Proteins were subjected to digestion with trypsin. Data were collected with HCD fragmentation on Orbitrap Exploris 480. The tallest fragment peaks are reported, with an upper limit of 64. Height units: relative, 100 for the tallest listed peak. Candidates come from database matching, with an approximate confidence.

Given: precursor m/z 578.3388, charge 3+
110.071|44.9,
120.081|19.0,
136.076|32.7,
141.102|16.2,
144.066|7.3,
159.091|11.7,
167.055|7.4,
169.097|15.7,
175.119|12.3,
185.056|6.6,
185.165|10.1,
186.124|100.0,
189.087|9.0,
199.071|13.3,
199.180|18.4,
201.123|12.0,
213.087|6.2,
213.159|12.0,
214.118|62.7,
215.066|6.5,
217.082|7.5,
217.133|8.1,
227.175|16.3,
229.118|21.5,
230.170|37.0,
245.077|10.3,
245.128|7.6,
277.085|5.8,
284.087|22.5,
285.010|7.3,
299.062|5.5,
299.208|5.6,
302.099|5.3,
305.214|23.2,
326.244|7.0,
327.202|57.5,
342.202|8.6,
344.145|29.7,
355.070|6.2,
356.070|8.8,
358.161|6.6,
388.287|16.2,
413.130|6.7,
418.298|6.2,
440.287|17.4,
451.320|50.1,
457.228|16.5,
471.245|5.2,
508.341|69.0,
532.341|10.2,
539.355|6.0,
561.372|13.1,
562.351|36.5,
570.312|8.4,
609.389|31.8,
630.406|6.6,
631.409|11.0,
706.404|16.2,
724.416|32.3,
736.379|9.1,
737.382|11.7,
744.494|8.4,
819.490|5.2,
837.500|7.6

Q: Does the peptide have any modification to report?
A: Yes, this peptide has a TMTpro tag on K13.

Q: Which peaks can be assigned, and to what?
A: 451.320 (y(1)), 508.341 (y(2)), 609.389 (y(3)), 724.416 (y(4)), 837.500 (y(5)), 214.118 (b(2)), 327.202 (b(3)), 440.287 (b(4)), 539.355 (b(5)), 706.404 (y(4)-H2O), 819.490 (y(5)-H2O), 186.124 (a(2)), 299.208 (a(3)), 185.165 (VL-CO internal), 189.087 (DT-CO internal), 199.071 (DT-H2O internal), 199.180 (LI-CO internal), 201.123 (VE-CO internal), 213.159 (VL internal), 217.082 (DT internal), 227.175 (LI internal), 229.118 (VE internal), 245.077 (ED internal), 326.244 (VLI internal), 342.202 (IVE internal), 344.145 (VED internal), 358.161 (EDI internal), 457.228 (IVED internal), 471.245 (EDII internal), 305.214 (whole tag)

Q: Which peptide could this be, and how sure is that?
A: NVLIVEDIIDTGK(tmtpro), 0.99